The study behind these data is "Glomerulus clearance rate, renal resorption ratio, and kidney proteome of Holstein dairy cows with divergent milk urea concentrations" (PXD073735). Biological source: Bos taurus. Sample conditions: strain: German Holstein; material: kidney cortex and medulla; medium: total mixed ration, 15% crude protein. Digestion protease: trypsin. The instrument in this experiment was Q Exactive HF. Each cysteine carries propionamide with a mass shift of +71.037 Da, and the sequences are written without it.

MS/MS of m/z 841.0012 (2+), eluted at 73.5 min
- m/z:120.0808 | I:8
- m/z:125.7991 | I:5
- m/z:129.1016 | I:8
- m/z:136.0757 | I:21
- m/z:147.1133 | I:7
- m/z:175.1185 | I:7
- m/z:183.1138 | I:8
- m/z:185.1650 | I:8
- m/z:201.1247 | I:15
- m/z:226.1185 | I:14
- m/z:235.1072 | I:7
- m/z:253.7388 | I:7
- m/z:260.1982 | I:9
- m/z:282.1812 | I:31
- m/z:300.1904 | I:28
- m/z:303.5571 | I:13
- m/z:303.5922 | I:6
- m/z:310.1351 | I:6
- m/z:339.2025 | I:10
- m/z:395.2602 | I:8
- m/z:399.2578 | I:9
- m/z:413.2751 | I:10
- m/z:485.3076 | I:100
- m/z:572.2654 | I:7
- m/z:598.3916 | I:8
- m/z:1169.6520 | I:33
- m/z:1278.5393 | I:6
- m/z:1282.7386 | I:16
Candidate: VTVVLGASQDIIPQLK
Confidence: 0.99
Chemical formula: C76H133N19O23 | Monoisotopic mass: 1679.9822 Da | Precursor mass error: +3.4 ppm | Intensity explained: 74% | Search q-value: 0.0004 | Source protein: Catechol O-methyltransferase (COMT, A7MBI7) | Neutral mass: 1679.988 Da | Order not fixed by the main ion series: V1-T2, G6-I11, P13-Q14
Assigned peaks: 129.1016 y1-H2O, 147.1133 y1, 183.1138 b2-H2O, 201.1247 b2, 226.1185 int PQ, 260.1982 y2, 282.1812 b3-H2O, 300.1904 b3, 339.2025 int IPQ, 399.2578 b4, 413.2751 int TVVL, 485.3076 y4, 598.3916 y5, 1169.6520 y11, 1282.7386 y12